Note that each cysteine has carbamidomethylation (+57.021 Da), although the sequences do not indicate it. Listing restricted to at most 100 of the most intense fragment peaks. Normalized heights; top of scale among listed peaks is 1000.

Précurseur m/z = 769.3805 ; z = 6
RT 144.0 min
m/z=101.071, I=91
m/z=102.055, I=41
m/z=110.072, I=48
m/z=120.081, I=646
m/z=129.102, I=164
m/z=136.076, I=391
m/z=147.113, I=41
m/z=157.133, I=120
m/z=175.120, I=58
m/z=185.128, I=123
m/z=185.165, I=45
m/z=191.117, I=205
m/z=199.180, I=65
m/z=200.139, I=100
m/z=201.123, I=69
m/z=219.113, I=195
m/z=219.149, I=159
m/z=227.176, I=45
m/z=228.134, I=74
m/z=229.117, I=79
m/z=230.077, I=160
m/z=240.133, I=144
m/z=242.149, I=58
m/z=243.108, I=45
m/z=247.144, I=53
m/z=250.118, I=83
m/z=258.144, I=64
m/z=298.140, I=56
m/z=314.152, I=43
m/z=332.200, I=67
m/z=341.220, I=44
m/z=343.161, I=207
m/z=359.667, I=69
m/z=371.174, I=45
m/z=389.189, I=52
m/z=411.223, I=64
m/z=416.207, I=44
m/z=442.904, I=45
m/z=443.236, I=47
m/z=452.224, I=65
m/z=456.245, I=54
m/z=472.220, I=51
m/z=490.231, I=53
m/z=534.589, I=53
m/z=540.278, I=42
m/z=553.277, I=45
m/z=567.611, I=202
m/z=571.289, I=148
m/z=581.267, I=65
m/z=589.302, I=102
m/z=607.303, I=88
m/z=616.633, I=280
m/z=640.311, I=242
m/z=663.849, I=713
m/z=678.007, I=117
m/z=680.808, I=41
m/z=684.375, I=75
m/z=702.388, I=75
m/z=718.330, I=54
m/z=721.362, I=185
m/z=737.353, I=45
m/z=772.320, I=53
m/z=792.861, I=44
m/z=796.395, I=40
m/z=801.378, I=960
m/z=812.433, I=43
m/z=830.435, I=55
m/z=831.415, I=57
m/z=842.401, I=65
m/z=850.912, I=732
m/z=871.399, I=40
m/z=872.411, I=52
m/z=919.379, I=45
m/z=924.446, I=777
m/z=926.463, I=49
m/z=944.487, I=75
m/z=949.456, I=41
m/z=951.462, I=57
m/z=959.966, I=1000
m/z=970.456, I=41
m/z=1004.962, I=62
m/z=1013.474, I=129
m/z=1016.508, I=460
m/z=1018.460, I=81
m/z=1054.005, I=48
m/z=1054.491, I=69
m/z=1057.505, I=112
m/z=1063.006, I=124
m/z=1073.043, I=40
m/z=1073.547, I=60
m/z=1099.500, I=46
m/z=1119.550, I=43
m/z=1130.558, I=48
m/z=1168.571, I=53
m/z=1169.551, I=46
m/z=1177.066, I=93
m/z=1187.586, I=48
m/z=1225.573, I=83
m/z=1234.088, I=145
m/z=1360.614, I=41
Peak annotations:
- imm Q, 101.07
- a1, 102.06
- imm H, 110.07
- imm F, 120.08
- imm Y, 136.08
- LA-CO internal, 157.13
- y1, 175.12
- LA internal, 185.13
- AF-CO internal, 191.12
- LL-CO internal, 199.18
- NL-CO internal, 200.14
- TV internal, 201.12
- AF internal, 219.11
- FV-CO internal, 219.15
- LL internal, 227.18
- NL internal, 228.13
- EV internal, 229.12
- DN internal, 230.08
- b2-H2O, 240.13
- LQ internal, 242.15
- QN internal, 243.11
- FV internal, 247.14
- b2, 258.14
- VLQ internal, 341.22
- LDN internal, 343.16
- y5²⁺, 359.67
- b3-H2O, 371.17
- b3, 389.19
- y6²⁺, 416.21
- y10³⁺, 442.90
- y10³⁺+i, 443.24
- y3, 452.22
- LDNL internal, 456.25
- b4-H2O, 472.22
- b4, 490.23
- y12³⁺, 534.59
- y13³⁺, 567.61
- b5-H2O, 571.29
- y4, 581.27
- b5, 589.30
- y9²⁺, 607.30
- y14³⁺, 616.63
- y15³⁺, 640.31
- y10²⁺, 663.85
- y16³⁺, 678.01
- b6-H2O, 684.38
- b6, 702.39
- y5, 718.33
- y11²⁺, 721.36
- y12-NH3²⁺, 792.86
- y12²⁺, 801.38
- b7-H2O, 812.43
- b7, 830.44
- y6, 831.42
- y13-NH3²⁺, 842.40
- y13²⁺, 850.91
- y14²⁺, 924.45
- b8-H2O, 926.46
- b8, 944.49
- y15-NH3²⁺, 951.46
- y15²⁺, 959.97
- b16-NH3²⁺, 1004.96
- b16²⁺, 1013.47
- y16²⁺, 1016.51
- b17-H2O²⁺, 1054.01
- b17-NH3²⁺, 1054.49
- y8, 1057.51
- b17²⁺, 1063.01
- y17²⁺, 1073.04
- y17²⁺+i, 1073.55
- b18²⁺, 1119.55
- b19²⁺, 1177.07
- y19²⁺, 1187.59
- b20-NH3²⁺, 1225.57
- b20²⁺, 1234.09
Proposed peptide: EKMTVLQNYFEQNRDEVLDNLLAFVCDIRPEIHENYR (99%)
Mass error: +1.5 ppm
Share of listed intensity explained: 90%
Backbone bonds with an ion: 26 of 36
Protein match: V-type proton ATPase subunit G 1 (Atp6v1g1, Q9CR51)
Organism: Mus musculus
Measured neutral mass: 4610.239 Da
Residues the ladder does not order: E1-K2, Y9-E16, P30-E31, N35-Y36

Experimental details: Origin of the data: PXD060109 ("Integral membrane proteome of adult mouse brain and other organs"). Taxonomy: Mus musculus. Experimental condition: genotype: wild type; material: kidney; extract: integral membrane fraction (carbonate-extracted); time: adult. The protein sample was treated with trypsin for digestion.